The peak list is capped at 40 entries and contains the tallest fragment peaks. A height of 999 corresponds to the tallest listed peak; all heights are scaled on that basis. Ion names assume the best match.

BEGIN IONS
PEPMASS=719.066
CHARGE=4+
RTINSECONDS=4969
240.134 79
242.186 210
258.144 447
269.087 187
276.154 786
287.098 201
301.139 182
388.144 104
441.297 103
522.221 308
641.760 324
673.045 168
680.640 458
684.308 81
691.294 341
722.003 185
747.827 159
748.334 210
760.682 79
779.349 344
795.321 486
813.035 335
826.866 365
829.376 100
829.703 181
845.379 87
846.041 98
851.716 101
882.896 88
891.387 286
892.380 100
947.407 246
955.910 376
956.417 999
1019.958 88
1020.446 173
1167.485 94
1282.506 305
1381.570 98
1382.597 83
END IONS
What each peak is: 276.154 (y2), 522.221 (y4), 795.321 (y7), 1167.485 (y10), 1282.506 (y11), 641.760 (y11 2+), 1381.570 (y12), 691.294 (y12 2+), 747.827 (y13 2+), 826.866 (y15 2+), 891.387 (y16 2+), 955.910 (y17 2+), 829.376 (y21 3+), 287.098 (b3), 388.144 (b4), 258.144 (y2-H2O), 947.407 (y17-NH3 2+), 269.087 (b3-H2O), 845.379 (b15-NH3 2+), 748.334 (y13 2+ M+1), 829.703 (y21 3+ M+1)
First choice: DGNTGDIK[Hex]EEGTLVDEDKGTDMDEK
Confidence in the match: 75%
Other possibilities: none found
Precursor neutral mass: 2872.235 Da

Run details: Origin (species): Arabidopsis thaliana. Experimental condition: material: seedling nuclei; time: 10 days old; genotype: DEK3 T313A-GFP (phospho-null); treatment: GFP immunoprecipitation; extract: anti-GFP pull-down of cross-linked nuclear extract. Digestion: trypsin. Tandem mass spectra were obtained on Q Exactive by means of HCD fragmentation.